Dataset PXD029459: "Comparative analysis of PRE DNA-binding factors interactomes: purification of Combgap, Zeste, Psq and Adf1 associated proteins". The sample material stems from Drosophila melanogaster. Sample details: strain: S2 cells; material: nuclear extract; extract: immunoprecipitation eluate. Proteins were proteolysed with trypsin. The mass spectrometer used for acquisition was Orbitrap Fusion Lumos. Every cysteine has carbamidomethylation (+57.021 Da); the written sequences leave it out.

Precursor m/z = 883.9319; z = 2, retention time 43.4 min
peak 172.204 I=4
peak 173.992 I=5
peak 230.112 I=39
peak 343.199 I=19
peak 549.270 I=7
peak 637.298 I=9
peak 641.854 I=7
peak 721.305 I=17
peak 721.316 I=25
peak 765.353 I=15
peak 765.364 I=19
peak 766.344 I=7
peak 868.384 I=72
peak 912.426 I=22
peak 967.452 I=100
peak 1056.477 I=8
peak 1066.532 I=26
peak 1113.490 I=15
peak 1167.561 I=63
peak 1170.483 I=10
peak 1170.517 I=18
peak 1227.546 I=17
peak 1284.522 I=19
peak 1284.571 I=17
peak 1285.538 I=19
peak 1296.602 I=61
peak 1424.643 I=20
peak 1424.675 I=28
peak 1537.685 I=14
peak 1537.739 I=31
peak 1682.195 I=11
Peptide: TQLQETVVFGDETSGR
Estimated confidence: near certain
Mods: none | Precursor mass error: +0.6 ppm | Cleavages seen: 9 of 15 | Precursor neutral mass: 1765.849 Da | Order not shown by the fragments: T1-Q2, G10-D11, E12-R16
Labelled peaks: 967.452 (y9), 868.384 (y8), 1167.561 (y11), 1296.602 (y12), 230.112 (b2), 1537.739 (y14), 1424.675 (y13), 1066.532 (y10), 721.316 (y7), 343.199 (b3), 549.270 (y5)